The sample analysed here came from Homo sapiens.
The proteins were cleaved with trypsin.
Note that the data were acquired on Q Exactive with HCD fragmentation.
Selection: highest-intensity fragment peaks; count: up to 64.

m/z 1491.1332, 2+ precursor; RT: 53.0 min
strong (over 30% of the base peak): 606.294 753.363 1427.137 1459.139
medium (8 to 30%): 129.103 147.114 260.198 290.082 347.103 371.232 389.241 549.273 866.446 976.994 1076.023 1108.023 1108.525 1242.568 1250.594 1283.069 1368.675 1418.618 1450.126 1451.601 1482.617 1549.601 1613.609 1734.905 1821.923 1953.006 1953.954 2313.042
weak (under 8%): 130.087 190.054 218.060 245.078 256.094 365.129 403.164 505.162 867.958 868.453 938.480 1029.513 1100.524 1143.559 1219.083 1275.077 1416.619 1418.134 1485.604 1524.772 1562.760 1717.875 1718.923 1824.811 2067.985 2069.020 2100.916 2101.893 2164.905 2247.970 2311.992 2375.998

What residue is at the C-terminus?
Lysine, K.

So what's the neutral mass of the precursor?
2980.252 Da, calculated as (m/z − 1.00728) × 2.

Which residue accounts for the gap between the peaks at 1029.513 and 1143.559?
Spacing 114.046 -> asparagine (N), residue mass 114.043.

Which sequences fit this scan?
[Acetyl]-MEDSM[Oxidation]DM[Oxidation]DMSPLRPQNYLFGC[Carbamidomethyl]ELK
Confidence: 85%
Could also be: [Acetyl]-M[Oxidation]EDSMDM[Oxidation]DMSPLRPQNYLFGC[Carbamidomethyl]ELK (15%)
The site of the modification is ambiguous.

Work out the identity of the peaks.
129.103 (y1-H2O) | 130.087 (y1-NH3) | 147.114 (y1) | 218.060 (int GC[Carbamidomethyl]) | 245.078 (int ED) | 260.198 (y2) | 290.082 (int C[Carbamidomethyl]E) | 347.103 (int GC[Carbamidomethyl]E) | 365.129 (int FGC[Carbamidomethyl]) | 371.232 (y3-H2O) | 389.241 (y3) | 403.164 (int C[Carbamidomethyl]EL) | 505.162 (b4) | 549.273 (y4) | 606.294 (y5) | 753.363 (y6) | 866.446 (y7) | 867.958 (y14++) | 868.453 (y14++ isotope) | 976.994 (y16++) | 1029.513 (y8) | 1076.023 (y18-CH4SO++) | 1108.023 (y18++) | 1108.525 (y18++ isotope) | 1143.559 (y9) | 1368.675 (y11) | 1459.139 (p-CH4SO++) | 1482.617 (p-NH3++) | 1524.772 (y12) | 1549.601 (b13-CH4SO) | 1613.609 (b13) | 1717.875 (y14-NH3) | 1734.905 (y14) | 2164.905 (b18-CH4SO) | 2311.992 (b19-CH4SO) | 2313.042 (y19-NH3)

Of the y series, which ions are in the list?
y1, y2, y3, y4, y5, y6, y7, y8, y9, y11, y12, y14, y16 and y18.

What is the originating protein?
Nucleophosmin (NPM1, P06748), residues 1 to 24.

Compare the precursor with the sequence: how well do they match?
A theoretical m/z of 1491.1283 puts the error at +3.3 ppm.

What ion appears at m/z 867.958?
Peak at m/z 867.958, assigned y14++: the last 14 residues (PLRPQNYLFGCELK), charge 2+.